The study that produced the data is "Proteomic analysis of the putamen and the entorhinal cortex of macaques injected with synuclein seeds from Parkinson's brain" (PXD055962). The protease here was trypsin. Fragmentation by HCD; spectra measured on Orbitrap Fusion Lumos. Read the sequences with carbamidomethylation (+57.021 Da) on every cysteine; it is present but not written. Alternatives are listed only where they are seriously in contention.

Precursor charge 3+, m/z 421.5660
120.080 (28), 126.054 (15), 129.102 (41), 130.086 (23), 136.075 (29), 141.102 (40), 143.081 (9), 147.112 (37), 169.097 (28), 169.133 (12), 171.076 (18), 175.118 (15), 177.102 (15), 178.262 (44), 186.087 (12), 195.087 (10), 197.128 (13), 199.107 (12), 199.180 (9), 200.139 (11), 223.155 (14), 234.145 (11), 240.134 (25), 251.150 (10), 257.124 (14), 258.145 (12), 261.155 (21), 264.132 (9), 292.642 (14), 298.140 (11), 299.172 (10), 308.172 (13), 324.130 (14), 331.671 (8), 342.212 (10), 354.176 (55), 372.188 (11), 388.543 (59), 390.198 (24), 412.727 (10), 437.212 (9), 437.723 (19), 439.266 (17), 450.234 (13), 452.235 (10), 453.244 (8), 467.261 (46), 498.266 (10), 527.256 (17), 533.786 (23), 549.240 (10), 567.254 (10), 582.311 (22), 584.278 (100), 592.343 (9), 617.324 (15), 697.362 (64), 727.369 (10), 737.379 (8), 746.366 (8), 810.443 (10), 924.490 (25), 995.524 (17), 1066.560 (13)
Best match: VPAANILGHENK (0.99)
Explained intensity: 61%
Cleavages seen: 11 of 11
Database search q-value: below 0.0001
From protein: Isovaleryl-CoA dehydrogenase, mitochondrial (IVD, A0A096NTG2)
Protein positions: 263-274
Residues whose order the peaks leave open: none
Explained peaks: 584.28 y5; 697.36 y6; 388.54 y11^3; 354.18 int PAAN; 467.26 int PAANI; 129.10 y1-18; 147.11 y1; 240.13 int PAA; 924.49 y8; 390.20 y3; 533.79 y10^2; 130.09 y1-17; 582.31 y11^2; 261.16 y2; 527.26 y4; 995.52 y9; 292.64 y5^2; 324.13 int GHE; 257.12 int AAN; 197.13 b2; 308.17 int LGH; 1066.56 y10; 169.13 a2; 372.19 y3-18; 299.17 int ANI; 810.44 y7; 567.25 y5-17; 498.27 y9^2; 264.13 y4^2; 437.21 int LGHE; 453.24 b5